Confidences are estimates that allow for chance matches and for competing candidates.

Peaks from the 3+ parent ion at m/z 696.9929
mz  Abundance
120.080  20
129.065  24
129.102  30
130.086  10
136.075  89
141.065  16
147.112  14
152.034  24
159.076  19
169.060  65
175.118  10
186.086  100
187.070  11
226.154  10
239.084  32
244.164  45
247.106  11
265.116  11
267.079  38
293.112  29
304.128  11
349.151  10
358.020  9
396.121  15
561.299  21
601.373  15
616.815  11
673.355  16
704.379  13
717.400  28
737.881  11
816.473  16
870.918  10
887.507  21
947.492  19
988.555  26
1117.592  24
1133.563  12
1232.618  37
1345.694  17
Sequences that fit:
  GQYCYELDETAVRPGYPK, probability 99%
Mods: none | Elemental formula: C93H137N23O30S | Backbone bonds with an ion: 13 of 17 | Neutral mass: 2087.957 Da | Order not fixed by the main ion series: G1-Q2, C4-Y5, P14-Y16
Explained peaks:
  129.102 y1-H2O
  130.086 y1-NH3
  136.075 immonium Y
  147.112 y1
  169.060 b2-NH3
  186.086 b2
  226.154 y2-H2O
  239.084 internal YC-CO
  244.164 y2
  265.116 internal YE-CO
  267.079 internal YC
  293.112 internal YE
  349.151 b3
  396.121 internal CYE
  561.299 y5
  616.815 y11++
  673.355 y12++
  717.400 y6
  737.881 y13++
  816.473 y7
  870.918 y15++
  887.507 y8
  988.555 y9
  1117.592 y10
  1232.618 y11
  1345.694 y12

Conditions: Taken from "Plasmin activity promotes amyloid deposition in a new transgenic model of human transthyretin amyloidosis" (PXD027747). Taxon: Mus musculus. Digestion of the proteins employed trypsin. Instrument used: Q Exactive. Fragmentation used: HCD.